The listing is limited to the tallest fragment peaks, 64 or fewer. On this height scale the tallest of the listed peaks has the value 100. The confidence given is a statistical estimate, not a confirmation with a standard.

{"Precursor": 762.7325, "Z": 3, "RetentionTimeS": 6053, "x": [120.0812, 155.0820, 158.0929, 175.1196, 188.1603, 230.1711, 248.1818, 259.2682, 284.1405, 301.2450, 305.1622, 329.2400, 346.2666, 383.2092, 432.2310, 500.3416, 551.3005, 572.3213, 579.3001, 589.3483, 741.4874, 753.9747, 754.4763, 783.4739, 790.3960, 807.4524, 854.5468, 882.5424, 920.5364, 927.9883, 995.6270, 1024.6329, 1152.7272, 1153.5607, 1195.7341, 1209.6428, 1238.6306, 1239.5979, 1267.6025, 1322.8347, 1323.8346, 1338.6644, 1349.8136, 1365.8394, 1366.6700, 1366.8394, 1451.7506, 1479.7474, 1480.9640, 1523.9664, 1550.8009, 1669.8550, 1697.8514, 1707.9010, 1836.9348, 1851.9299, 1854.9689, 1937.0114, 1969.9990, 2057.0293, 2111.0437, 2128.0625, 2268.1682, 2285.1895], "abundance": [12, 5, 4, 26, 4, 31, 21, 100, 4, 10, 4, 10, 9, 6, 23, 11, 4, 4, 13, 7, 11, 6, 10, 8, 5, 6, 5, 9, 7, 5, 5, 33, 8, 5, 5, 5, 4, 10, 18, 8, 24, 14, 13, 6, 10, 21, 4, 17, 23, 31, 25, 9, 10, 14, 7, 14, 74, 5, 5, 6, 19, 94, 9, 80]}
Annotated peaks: nothing assigned
Peptide call: no confident match
Neutral mass: 2285.176 Da

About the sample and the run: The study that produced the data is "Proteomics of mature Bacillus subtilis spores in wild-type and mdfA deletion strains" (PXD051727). Sample: Bacillus subtilis PY79. Sample conditions: strain: PY79; material: mature spores; extract: high pH reversed-phase peptide fraction; fraction: 8. Enzyme: trypsin. For these measurements the instrument was Orbitrap Fusion.